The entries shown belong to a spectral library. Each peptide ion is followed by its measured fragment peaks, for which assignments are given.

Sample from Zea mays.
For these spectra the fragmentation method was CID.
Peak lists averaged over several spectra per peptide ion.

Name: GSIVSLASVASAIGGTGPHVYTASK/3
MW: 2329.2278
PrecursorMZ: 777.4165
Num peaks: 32
240.129 270 b3-H2O
327.160 202
357.207 283 b4
422.233 232
426.228 199 b5-H2O
440.243 306
444.237 209 b5
511.278 205
539.310 334 b6-H2O
557.319 232 b6
569.285 290 y5
587.788 220 y12++
610.347 236 b7-H2O
628.357 303 b7
644.329 210 y13++
679.848 215 y14++
697.377 198 b8-H2O
715.384 179 b8
723.363 494 y15++
758.880 852 y16++
796.444 197 b9-H2O
808.412 358 y17++
851.930 896 y18++
887.448 999 y19++
902.469 200 y8
943.989 356 y20++
959.482 253 y9
987.506 915 y21++
1037.039 318 y22++
1117.549 197 y11
1174.570 436 y12
1287.655 155 y13
Probability: 99%

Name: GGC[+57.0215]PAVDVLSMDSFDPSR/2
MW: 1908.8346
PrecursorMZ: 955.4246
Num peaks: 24
359.197 430 y3
431.257 270
443.162 374 b5
482.258 222 PAVDV internal
514.236 152 a6
542.230 810 b6
544.229 174
657.260 145 b7
658.260 202
708.316 366 y6
751.819 106
756.325 370 b8
784.389 109
793.331 661
802.339 298
818.377 999 y15++
823.348 490 y7
837.853 289
869.407 515 b9
898.899 188
1041.420 463 y9
1154.508 295 y10
1253.564 179 y11
1368.589 279 y12
Probability: 99%